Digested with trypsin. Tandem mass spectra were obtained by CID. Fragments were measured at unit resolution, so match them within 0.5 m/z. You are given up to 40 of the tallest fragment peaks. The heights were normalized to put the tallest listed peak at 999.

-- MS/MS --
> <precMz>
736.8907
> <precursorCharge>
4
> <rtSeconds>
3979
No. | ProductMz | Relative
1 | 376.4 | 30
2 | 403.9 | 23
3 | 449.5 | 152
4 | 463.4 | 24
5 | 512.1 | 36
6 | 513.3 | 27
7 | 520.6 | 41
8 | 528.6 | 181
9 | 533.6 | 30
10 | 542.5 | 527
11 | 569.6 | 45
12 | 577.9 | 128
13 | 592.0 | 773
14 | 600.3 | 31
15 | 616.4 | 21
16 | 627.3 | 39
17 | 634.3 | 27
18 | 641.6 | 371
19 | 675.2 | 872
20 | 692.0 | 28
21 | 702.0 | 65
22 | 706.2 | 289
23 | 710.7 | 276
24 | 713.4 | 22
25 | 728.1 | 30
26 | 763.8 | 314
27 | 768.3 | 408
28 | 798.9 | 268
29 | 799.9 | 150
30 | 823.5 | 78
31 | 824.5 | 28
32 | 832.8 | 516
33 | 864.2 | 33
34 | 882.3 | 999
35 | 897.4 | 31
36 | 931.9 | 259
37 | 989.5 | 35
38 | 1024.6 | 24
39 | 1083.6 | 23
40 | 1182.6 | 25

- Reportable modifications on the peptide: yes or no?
  Yes, the peptide carries a TMT 6/10/11-plex tag on the N-terminus, carbamidomethylation on C4 and a TMT 6/10/11-plex tag on K21.

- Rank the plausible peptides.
  [TMT6plex]-IHEC[Carbamidomethyl]QWVVEDAPNPDVLLSHK[TMT6plex]
Estimated confidence: 0.99

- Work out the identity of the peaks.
  376.4 y1, 449.5 b5^2, 542.5 b6^2, 592.0 b7^2, 600.3 y3, 641.6 b8^2, 675.2 y10^2, 706.2 b9^2, 710.7 y11^2, 713.4 y4, 763.8 b10^2, 768.3 y12^2, 798.9 b11^2, 823.5 y13-H2O^2, 832.8 y13^2, 882.3 y14^2, 897.4 b5, 931.9 y15^2, 1024.6 y16^2, 1083.6 b6, 1182.6 b7